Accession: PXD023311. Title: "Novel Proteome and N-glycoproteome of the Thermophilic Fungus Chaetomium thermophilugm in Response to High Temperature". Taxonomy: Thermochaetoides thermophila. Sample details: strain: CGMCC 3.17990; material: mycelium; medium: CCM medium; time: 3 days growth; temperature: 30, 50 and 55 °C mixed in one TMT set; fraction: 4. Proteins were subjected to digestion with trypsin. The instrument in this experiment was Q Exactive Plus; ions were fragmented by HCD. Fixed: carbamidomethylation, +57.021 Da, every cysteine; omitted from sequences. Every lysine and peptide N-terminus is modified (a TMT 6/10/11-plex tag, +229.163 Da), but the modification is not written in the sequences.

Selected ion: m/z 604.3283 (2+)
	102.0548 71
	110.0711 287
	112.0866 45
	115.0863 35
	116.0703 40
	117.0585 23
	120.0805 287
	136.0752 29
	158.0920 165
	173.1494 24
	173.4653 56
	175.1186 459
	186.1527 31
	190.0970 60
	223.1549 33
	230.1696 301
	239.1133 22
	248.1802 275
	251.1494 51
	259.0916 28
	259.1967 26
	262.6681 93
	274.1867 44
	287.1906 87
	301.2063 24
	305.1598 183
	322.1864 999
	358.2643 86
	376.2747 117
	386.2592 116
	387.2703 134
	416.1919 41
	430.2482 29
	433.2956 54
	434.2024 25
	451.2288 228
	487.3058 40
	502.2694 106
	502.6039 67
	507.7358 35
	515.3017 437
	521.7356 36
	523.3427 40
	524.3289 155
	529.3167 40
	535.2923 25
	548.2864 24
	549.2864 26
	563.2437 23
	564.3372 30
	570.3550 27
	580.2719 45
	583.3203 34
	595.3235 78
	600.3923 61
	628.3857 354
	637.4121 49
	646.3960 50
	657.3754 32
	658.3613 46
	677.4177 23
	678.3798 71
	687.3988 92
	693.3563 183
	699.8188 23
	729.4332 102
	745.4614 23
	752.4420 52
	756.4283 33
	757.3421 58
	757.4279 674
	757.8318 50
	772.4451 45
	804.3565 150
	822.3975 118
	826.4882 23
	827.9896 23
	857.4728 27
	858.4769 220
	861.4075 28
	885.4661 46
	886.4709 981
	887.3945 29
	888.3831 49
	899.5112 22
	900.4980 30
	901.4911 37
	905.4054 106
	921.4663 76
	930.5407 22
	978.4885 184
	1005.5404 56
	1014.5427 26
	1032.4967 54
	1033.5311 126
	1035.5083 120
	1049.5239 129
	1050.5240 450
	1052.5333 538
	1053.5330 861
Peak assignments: {"y1 +R": 175.1186, "y2 +F": 322.1864, "y3 +E": 451.2288, "y4 +E": 580.2719, "y5 +I": 693.3563, "y6 +E": 822.3975, "y7 +V": 921.4663, "b1 +G": 287.1906, "b2 +V": 386.2592, "b3 +E": 515.3017, "b4 +I": 628.3857, "b5 +E": 757.4279, "b6 +E": 886.4709, "b7 +F": 1033.5311, "y1-NH3": 158.0920, "y2-NH3": 305.1598, "y3-NH3": 434.2024, "y4-NH3": 563.2437, "a1": 259.1967, "a2": 358.2643, "a3": 487.3058, "a4": 600.3923, "a5": 729.4332, "a6": 858.4769, "a7": 1005.5404, "precursor-H2O++": 595.3235, "internal-EE": 259.0916, "imm E": 102.0548, "imm R-NH3": 112.0866, "imm F": 120.0805, "cleaved tag": 230.1696}
Putative peptide: GVEIEEFR (confidence 99%)
Mods: only the fixed ones | Formula: C51[13C]4H87N12[15N]O17 | Calculated mass: 1206.6447 Da | Mass error: -2.2 ppm | Source protein: Histidinol-phosphatase (CTHT_0038850, G0S3U1) | Species: Chaetomium thermophilum | Precursor neutral mass: 1206.642 Da | Stretches of unproven order: none